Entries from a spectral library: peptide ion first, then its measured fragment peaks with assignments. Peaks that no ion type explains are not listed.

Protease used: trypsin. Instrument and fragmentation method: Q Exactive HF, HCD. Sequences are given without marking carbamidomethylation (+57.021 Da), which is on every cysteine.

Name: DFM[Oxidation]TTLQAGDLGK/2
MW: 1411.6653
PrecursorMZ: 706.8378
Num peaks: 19
101.071 188 Imm-Q
120.080 999 Imm-F
129.102 738 y1-H2O
130.086 185 y1-NH3
147.112 301 y1
186.123 115 y2-H2O
187.107 80 y2-NH3
204.133 403 y2
235.106 415 a2
263.101 155 b2
317.217 240 y3
346.138 90 b3-CH4SO
410.136 134 b3
489.264 151 y5
560.303 218 y6
671.334 132 y7-NH3
688.362 127 y7
902.492 148 y9
1003.536 181 y10
Confidence in the match: 99%

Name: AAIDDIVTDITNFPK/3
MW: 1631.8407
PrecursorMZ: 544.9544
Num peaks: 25
115.087 394 a2
120.081 572 Imm-F
129.102 297 y1-H2O
130.086 132 y1-NH3
143.081 291 b2
147.112 298 y1
226.153 160 y2-H2O
244.165 999 y2
256.165 131 b3
300.155 161 int(AID)
316.148 86 int(VTD)
344.144 531 int(IDD)
371.191 116 b4
391.235 188 y3
415.179 194 int(AIDD)
429.232 116 int(DIVT)
458.227 98 a5
468.207 94 b5-H2O
486.219 454 b5
505.276 131 y4
599.300 173 b6
606.321 516 y5
719.405 221 y6
834.434 198 y7
935.482 373 y8
Confidence in the match: 99%

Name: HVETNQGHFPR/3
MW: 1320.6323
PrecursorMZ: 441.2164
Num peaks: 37
101.071 91 Imm-Q
102.055 69 Imm-E
110.071 999 Imm-H
112.087 25 Imm-R-NH3
120.080 67 Imm-F
158.091 26 y1-NH3
167.092 52 int(GH-CO)
175.118 186 y1
195.089 42 int(GH)
201.123 58 int(VE-CO)
209.139 275 a2
216.097 22 int(TN)
229.117 36 int(VE)
237.134 163 b2
255.144 54 y2-NH3
257.139 17 int(HF-CO)
272.170 191 y2
278.651 66 y4++
285.133 27 int(HF)
342.154 23 int(GHF)
348.165 57 b3-H2O
362.680 19 y6-NH3++
366.177 30 b3
419.238 188 y3
449.213 41 b4-H2O
467.223 31 b4
470.221 16 y8-NH3++
525.740 16 b9++
556.295 84 y4
581.263 30 b5
613.317 114 y5
724.346 33 y6-NH3
741.378 27 y6
766.341 16 b7
855.418 25 y7
956.458 20 y8
1085.504 16 y9
Confidence in the match: 99%

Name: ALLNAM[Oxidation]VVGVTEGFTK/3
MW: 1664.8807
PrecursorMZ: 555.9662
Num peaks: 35
102.055 111 Imm-E
120.081 592 Imm-F
129.102 565 y1-H2O
130.086 191 y1-NH3
147.112 311 y1
157.096 93 int(VG)
157.133 999 a2
185.128 517 b2
186.087 83 int(NA)
199.180 396 int(LL-CO)
201.123 97 int(VT)
203.101 81 int(TE-CO)
219.079 106 int(AM[Oxidation])
227.174 198 int(LL)
228.133 156 int(LN)
230.148 95 y2-H2O
231.096 94 int(TE)
248.160 272 y2
288.116 101 int(TEG)
299.170 165 int(LNA)
333.121 207 int(NAM[Oxidation])
395.226 111 y3
446.204 121 int(LNAM[Oxidation])
452.249 370 y4
483.290 177 b5
563.282 99 y5-H2O
581.292 191 y5
613.298 91 b6-NH3
630.328 176 b6
682.338 510 y6
712.372 97 b7-NH3
781.404 125 y7
820.413 84 y8-H2O
838.427 811 y8
937.494 167 y9
Confidence in the match: 99%

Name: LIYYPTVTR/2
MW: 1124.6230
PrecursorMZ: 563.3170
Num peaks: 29
112.087 28 Imm-R-NH3
136.075 738 Imm-Y
158.091 46 y1-NH3
171.112 61 int(PT-CO)
173.128 28 int(TV-CO)
175.118 254 y1
181.097 60 int(PT-H2O)
199.107 66 int(PT)
199.180 999 a2
201.123 37 int(TV)
227.174 453 b2
249.158 45 int(IY-CO)
259.139 52 y2-NH3
276.166 43 y2
277.153 44 int(IY)
280.164 58 int(PTV-H2O)
287.170 177 y5++
298.176 47 int(PTV)
299.137 214 int(YY-CO)
327.133 47 int(YY)
390.237 74 b3
399.224 28 int(PTVT)
476.279 65 y4
556.307 91 y5-NH3
573.333 766 y5
736.396 266 y6
881.447 32 y7-H2O
899.457 786 y7
1012.543 42 y8
Confidence in the match: 99%